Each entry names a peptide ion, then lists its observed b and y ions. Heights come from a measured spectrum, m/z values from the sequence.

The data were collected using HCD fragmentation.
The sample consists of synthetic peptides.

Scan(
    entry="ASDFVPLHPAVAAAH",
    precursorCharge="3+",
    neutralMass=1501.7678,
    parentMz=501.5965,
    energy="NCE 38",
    mz=[156.077,159.076,227.114,274.103,298.151,318.677,369.188,387.206,421.172,443.748,468.257,492.275,539.294,541.809,636.346,773.405,886.489,983.542],
    rel_int=[100,19,19,20,9,10,11,23,3,2,6,20,6,4,58,7,3,12],
    annotation=["y(1)","b(2)","y(2)","b(3)","y(3)","y(7) 2+","y(4)","y(8) 2+","b(4)","y(9) 2+","y(5)","y(10) 2+","y(6)","y(11) 2+","y(7)","y(8)","y(9)","y(10)"]
)

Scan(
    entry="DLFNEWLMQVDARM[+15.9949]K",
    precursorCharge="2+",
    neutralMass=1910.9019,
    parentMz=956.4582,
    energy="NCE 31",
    mz=[147.113,229.118,294.148,376.187,450.249,490.230,497.744,521.286,554.286,619.272,636.313,647.326,711.847,735.382,768.869,805.352,842.403,863.440,883.405,898.945,918.436,994.481,1049.476,1107.565,1276.603,1293.644,1422.687,1536.730,1618.768],
    rel_int=[6,65,12,29,17,17,4,69,6,85,50,17,6,40,27,44,29,62,4,4,31,100,10,75,10,56,23,12,4],
    annotation=["y(1)","b(2)","y(2)","b(3)","y(3)","b(4)","y(8) 2+","y(4)","y(9) 2+","b(5)","y(5)","y(10) 2+","y(11) 2+","y(6)","y(12) 2+","b(6)","y(13) 2+","y(7)","b(14) 2+","y(14) 2+","b(7)","y(8)","b(8)","y(9)","b(10)","y(10)","y(11)","y(12)","b(13)"]
)

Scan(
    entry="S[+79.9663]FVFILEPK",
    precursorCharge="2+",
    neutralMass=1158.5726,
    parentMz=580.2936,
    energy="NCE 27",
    mz=[147.113,244.166,315.074,373.208,373.726,414.142,423.260,486.292,561.211,599.376,746.445,845.513,992.582],
    rel_int=[2,34,7,8,2,23,5,16,2,21,100,22,2],
    annotation=["y(1)","y(2)","b(2)","y(3)","y(6) 2+","b(3)","y(7) 2+","y(4)","b(4)","y(5)","y(6)","y(7)","y(8)"]
)

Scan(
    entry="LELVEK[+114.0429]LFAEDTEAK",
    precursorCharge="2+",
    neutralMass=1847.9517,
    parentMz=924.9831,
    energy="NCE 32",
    mz=[147.113,218.150,243.134,347.193,356.218,448.240,455.286,563.267,584.329,633.322,692.310,697.844,747.378,763.347,803.920,826.467,868.441,910.415,939.551,1023.499,1086.619,1265.637,1394.680,1493.748,1606.832],
    rel_int=[9,19,100,5,68,20,11,21,18,10,21,5,8,53,10,12,5,87,8,72,4,38,54,19,6],
    annotation=["y(1)","y(2)","b(2)","y(3)","b(3)","y(4)","b(4)","y(5)","b(5)","y(10) 2+","y(6)","y(11) 2+","y(12) 2+","y(7)","y(13) 2+","b(6)","y(14) 2+","y(8)","b(7)","y(9)","b(8)","y(10)","y(11)","y(12)","y(13)"]
)

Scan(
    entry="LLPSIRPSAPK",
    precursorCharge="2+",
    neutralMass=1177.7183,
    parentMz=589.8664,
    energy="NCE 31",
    mz=[147.113,227.175,244.166,315.203,389.253,402.235,499.287,680.445,864.530,935.567],
    rel_int=[9,1,100,10,2,2,29,44,11,63],
    annotation=["y(1)","b(2)","y(2)","y(3)","b(7) 2+","y(4)","y(5)","b(6)","b(8)","b(9)"]
)

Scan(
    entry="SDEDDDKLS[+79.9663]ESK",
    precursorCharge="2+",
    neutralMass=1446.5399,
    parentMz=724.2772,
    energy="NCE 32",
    mz=[147.113,203.066,234.145,332.109,447.136,562.163,643.270,677.190,918.369,1001.419,1116.446],
    rel_int=[46,88,100,35,21,14,64,23,28,22,66],
    annotation=["y(1)","b(2)","y(2)","b(3)","b(4)","b(5)","y(5)","b(6)","b(8)","y(8)","y(9)"]
)